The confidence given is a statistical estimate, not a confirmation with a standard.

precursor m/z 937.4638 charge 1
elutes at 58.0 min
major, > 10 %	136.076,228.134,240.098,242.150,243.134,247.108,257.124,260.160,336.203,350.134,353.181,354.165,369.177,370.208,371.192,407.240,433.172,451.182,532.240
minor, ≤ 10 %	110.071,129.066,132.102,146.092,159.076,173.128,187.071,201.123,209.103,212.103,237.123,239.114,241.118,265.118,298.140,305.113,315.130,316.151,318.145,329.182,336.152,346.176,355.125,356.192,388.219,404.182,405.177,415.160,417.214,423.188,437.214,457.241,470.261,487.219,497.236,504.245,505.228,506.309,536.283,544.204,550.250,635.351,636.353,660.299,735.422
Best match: DAYTVQQL, probability 0.99
Modified residues: none | Chemical formula: C41H64N10O15 | Monoisotopic mass: 936.4553 Da | Explained intensity: 50% | Source protein: Cullin-1 (CUL1, Q13616) | Taxon: Homo sapiens | Residues the ladder does not order: D1-A2
Fragment matches:
y1: 132.102
Y immonium: 136.076
a2: 159.076
b2: 187.071
y2-H2O: 242.150
y2: 260.160
int TVQ: 329.182
b3: 350.134
int VQQ: 356.192
y3-H2O: 370.208
y3: 388.219
a4: 423.188
b4-H2O: 433.172
b4: 451.182
int TVQQ: 457.241
y4-NH3: 470.261
b5-H2O: 532.240
b5: 550.250
b6-H2O: 660.299

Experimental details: Species sampled: Homo sapiens. Experimental condition: extract: HLA-I bound peptides (immunoprecipitation). The analysis was done without digesting the sample with a protease. The peptide ions were fragmented by HCD; the mass spectrometer was Orbitrap Fusion Lumos.